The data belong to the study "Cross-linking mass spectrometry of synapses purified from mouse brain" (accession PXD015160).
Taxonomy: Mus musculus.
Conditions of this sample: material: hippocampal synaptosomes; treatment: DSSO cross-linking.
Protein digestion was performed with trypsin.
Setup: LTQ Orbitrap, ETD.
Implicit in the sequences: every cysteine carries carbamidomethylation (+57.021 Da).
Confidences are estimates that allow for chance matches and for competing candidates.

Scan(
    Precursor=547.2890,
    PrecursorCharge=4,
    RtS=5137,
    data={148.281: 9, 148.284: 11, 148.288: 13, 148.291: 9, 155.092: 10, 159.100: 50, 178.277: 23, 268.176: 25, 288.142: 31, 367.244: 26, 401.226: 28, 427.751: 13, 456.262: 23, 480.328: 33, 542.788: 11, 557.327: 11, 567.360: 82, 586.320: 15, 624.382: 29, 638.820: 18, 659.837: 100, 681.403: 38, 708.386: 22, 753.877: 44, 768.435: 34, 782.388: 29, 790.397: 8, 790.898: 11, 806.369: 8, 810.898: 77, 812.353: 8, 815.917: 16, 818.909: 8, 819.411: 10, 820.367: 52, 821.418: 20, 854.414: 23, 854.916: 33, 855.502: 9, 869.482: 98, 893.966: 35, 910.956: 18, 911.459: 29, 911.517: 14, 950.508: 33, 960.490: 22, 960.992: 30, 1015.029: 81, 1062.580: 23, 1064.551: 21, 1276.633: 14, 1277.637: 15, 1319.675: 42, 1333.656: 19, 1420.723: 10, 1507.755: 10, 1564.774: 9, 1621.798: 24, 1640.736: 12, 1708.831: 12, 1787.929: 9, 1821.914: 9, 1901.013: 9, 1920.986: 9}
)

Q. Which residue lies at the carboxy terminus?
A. R (arginine).

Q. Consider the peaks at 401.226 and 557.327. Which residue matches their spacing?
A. The observed gap, 156.101, agrees with the residue mass of arginine (R), 156.101.

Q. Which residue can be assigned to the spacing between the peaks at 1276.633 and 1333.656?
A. For a gap of 57.023, the match is glycine (G), with residue mass 57.021.

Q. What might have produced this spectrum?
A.
1. HIVLSGGSTM(+15.99)YPGLPSRLER (0.99)

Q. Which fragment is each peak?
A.
z11^2+: 659.84
c9: 869.48
c5: 567.36
c19^2+: 1015.03
z15^2+: 810.90
z1: 159.10
z13^2+: 753.88
z11+1: 1319.68
c7: 681.40
c17^2+: 893.97
c8: 768.44
z16^2+ 13C: 854.92
c4: 480.33
c18^2+: 950.51
z2: 288.14
z18^2+ 13C: 960.99
c6: 624.38
z17^2+ 13C: 911.46
z14^2+: 782.39
z3: 401.23
c3: 367.24
c2: 268.18
z15+1: 1621.80
z16^2+: 854.41
z8^2+: 456.26
z18^2+: 960.49
c13: 1333.66
c12^2+: 638.82
z17^2+: 910.96
c16^2+: 815.92
z10^2+: 586.32
c12 13C: 1277.64
c12: 1276.63
z8: 911.52
z7^2+: 427.75
z16+1: 1708.83
z4: 557.33
c1: 155.09
z13+1: 1507.76
z12+1: 1420.72
z7+1: 855.50
z17+1: 1821.91
z14+1: 1564.77
z18+1: 1920.99

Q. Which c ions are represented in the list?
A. c1, c2, c3, c4, c5, c6, c7, c8, c9, c12, c13, c16, c17, c18 and c19.

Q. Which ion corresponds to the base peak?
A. m/z: 659.837 | Ion: z11^2+ | Description: the last 11 residues (MYPGLPSRLER), charge 2+

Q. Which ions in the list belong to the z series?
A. z1, z2, z3, z4, z7, z8, z10, z11, z13, z14, z15, z16, z17 and z18.

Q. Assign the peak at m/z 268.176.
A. m/z: 268.176 | Ion: c2 | Description: the first 2 residues (HI), charge 1+